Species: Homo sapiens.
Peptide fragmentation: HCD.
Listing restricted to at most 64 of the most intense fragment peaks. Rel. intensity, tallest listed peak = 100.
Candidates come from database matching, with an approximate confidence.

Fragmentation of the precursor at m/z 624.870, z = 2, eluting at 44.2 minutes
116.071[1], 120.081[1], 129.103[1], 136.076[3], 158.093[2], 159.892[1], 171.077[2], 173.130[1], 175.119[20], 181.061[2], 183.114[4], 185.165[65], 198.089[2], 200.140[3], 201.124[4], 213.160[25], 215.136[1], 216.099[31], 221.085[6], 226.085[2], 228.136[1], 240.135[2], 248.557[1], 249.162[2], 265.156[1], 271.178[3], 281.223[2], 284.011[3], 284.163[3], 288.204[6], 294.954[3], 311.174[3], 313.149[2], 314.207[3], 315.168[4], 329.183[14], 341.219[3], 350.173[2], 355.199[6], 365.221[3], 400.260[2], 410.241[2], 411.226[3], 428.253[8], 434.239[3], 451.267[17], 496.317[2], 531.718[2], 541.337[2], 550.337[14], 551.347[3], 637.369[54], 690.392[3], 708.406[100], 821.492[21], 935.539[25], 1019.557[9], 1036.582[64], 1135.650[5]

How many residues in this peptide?
Residue count: 11.

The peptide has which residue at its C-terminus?
Arginine, R.

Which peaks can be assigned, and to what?
175.119 y1+ +R, 288.204 y2+ +I, 451.267 y3+ +Y, 550.337 y4+ +V, 637.369 y5+ +S, 708.406 y6+ +A, 821.492 y7+ +L, 935.539 y8+ +N, 1036.582 y9+ +T, 1135.650 y10+ +V, 213.160 b2+ +IV, 314.207 b3+ +T, 428.253 b4+ +N, 541.337 b5+ +L, 158.093 y1-NH3+, 271.178 y2-NH3+, 434.239 y3-NH3+, 690.392 y6-H2O+, 1019.557 y9-NH3+, 410.241 b4-H2O+, 411.226 b4-NH3+, 185.165 a2+, 400.260 a4+, 173.130 int VT-CO, 183.114 int VT-H2O, 198.089 int TN-H2O, 200.140 int NL-CO, 201.124 int VT, 216.099 int TN, 228.136 int NL, 311.174 int TNL-H2O, 315.168 int VTN, 329.183 int TNL, 350.173 int SVY, 136.076 imm(Y)

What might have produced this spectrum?
IVTNLASVYIR
ID confidence: 0.99
Other possibilities: nothing close

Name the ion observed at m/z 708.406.
At m/z 708.406 the ion is y6+, which denotes the last 6 residues (ASVYIR), charge 1+.

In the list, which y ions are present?
y1, y2, y3, y4, y5, y6, y7, y8, y9 and y10.

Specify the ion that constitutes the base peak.
The ion at m/z 708.406 is y6+, corresponding to the last 6 residues (ASVYIR), charge 1+.

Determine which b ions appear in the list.
b2, b3, b4 and b5.